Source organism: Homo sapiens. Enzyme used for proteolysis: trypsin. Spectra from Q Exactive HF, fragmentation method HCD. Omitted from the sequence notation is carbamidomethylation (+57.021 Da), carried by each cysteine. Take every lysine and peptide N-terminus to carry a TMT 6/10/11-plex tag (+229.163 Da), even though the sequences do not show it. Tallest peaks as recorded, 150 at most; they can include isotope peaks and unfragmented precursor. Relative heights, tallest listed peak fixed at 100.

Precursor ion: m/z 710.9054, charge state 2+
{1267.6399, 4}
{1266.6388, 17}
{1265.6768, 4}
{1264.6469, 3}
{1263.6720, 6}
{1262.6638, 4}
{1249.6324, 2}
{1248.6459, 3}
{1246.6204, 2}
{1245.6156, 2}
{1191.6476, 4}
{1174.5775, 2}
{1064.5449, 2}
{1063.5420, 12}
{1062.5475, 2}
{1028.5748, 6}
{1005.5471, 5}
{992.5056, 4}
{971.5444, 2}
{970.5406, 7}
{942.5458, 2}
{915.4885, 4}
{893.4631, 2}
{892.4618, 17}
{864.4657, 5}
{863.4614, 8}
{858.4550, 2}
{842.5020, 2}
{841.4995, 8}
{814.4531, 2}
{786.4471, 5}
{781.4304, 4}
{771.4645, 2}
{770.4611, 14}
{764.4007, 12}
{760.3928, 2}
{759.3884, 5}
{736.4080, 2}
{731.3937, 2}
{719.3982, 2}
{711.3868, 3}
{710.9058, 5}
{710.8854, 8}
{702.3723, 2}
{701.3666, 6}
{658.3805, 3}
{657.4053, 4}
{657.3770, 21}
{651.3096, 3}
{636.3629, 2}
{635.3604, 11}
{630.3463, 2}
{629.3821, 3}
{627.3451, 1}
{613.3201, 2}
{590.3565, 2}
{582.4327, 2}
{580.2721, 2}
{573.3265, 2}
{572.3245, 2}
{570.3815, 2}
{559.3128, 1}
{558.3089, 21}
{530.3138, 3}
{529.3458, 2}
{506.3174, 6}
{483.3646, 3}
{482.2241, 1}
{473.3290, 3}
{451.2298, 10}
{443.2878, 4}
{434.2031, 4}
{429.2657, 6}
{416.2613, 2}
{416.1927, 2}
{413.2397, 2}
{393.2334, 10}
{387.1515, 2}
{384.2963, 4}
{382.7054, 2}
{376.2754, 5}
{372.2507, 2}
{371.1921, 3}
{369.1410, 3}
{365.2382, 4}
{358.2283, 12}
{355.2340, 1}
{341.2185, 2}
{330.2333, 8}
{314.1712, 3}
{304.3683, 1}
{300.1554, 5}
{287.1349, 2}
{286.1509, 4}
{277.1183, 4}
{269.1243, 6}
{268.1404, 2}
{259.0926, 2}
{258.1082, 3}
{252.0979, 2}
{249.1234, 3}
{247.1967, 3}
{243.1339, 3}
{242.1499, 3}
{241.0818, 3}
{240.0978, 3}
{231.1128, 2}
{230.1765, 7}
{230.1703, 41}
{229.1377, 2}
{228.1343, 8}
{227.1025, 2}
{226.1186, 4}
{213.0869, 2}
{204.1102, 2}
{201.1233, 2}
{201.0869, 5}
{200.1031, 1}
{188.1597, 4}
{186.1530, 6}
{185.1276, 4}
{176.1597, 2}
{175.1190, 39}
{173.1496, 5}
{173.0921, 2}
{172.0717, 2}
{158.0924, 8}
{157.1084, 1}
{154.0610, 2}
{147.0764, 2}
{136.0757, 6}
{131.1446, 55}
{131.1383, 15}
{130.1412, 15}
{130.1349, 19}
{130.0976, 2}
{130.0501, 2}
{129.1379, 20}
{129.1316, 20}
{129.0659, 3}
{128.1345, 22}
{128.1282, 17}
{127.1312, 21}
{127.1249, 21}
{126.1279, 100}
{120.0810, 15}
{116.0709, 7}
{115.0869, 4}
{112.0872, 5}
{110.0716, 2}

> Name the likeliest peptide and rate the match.
YIEEQLLQR
How sure: firm, 99%

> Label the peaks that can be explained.
126.1279: tag reporter, 131.1446: tag reporter, 230.1703: whole tag, 175.1190: y1, 128.1345: tag reporter, 127.1249: tag reporter, 127.1312: tag reporter, 129.1379: tag reporter, 129.1316: tag reporter, 130.1349: tag reporter, 892.4618: b5, 128.1282: tag reporter, 131.1383: tag reporter, 130.1412: tag reporter, 764.4007: b4, 635.3604: b3, 393.2334: b1, 158.0924: y1-17, 136.0757: Y immonium, 506.3174: b2, 1028.5748: y8, 1005.5471: b6, 864.4657: a5, 710.9058: parent(2+), 112.0872: R-17 immonium, 786.4471: y6, 365.2382: a1, 286.1509: y2-17, 915.4885: y7, 657.4053: y5, 369.1410: internal EEQ-18, 371.1921: internal EQL, 387.1515: internal EEQ, 893.4631: b5 isotope, 736.4080: a4, 416.2613: y3, 636.3629: b3 isotope, 529.3458: y4, 157.1084: y1-18, 355.2340: internal QLL